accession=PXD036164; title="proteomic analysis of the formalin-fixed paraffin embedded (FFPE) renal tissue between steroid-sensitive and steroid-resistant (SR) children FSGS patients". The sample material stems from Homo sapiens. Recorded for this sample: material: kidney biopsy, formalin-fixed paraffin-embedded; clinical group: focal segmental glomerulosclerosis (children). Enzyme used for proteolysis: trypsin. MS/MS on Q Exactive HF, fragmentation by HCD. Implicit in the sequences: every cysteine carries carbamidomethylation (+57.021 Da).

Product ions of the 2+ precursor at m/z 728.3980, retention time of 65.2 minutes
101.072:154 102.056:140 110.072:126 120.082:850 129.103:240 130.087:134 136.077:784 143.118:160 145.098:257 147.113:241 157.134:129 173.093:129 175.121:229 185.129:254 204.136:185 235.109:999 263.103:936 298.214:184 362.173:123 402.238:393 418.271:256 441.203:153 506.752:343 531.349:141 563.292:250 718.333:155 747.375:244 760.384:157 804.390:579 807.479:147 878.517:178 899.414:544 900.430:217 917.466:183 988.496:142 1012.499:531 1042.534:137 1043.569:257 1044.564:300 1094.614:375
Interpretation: DFVSEAYLITLGK (likely, 65%) / DFVSEAYLLTLGK (unlikely, 35%)
Precursor neutral mass: 1454.781 Da
Ion assignments (top candidate):
m/z 102.056: immonium E
m/z 120.082: immonium F
m/z 129.103: y1-H2O
m/z 130.087: y1-NH3
m/z 136.077: immonium Y
m/z 147.113: y1
m/z 204.136: y2
m/z 235.109: a2
m/z 263.103: b2
m/z 362.173: b3
m/z 418.271: y4
m/z 531.349: y5
m/z 878.517: y8
m/z 1094.614: y10